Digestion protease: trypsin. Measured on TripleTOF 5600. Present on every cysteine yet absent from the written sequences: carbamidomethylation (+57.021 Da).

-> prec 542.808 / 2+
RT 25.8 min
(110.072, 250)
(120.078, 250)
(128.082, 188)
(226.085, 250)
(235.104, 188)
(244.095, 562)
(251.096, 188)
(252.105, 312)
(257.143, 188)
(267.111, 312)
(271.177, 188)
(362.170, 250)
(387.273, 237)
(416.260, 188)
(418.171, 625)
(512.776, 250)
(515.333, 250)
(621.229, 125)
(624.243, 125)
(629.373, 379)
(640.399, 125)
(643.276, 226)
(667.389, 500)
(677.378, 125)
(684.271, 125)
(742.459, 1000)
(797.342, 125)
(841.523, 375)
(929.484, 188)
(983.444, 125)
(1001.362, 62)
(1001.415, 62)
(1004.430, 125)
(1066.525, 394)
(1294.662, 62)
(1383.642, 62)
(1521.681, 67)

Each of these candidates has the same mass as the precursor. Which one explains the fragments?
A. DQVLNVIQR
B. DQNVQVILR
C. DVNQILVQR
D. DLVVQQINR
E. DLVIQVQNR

Option A: DQVLNVIQR. Matched b and y ion counts: 6 for A, 2 for B, 1 for C, 0 for D and 0 for E.

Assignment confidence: 99%
Peak labels:
m/z 416.260: y3
m/z 515.333: y4
m/z 629.373: y5
m/z 742.459: y6
m/z 841.523: y7
m/z 244.095: b2
m/z 226.085: b2-H2O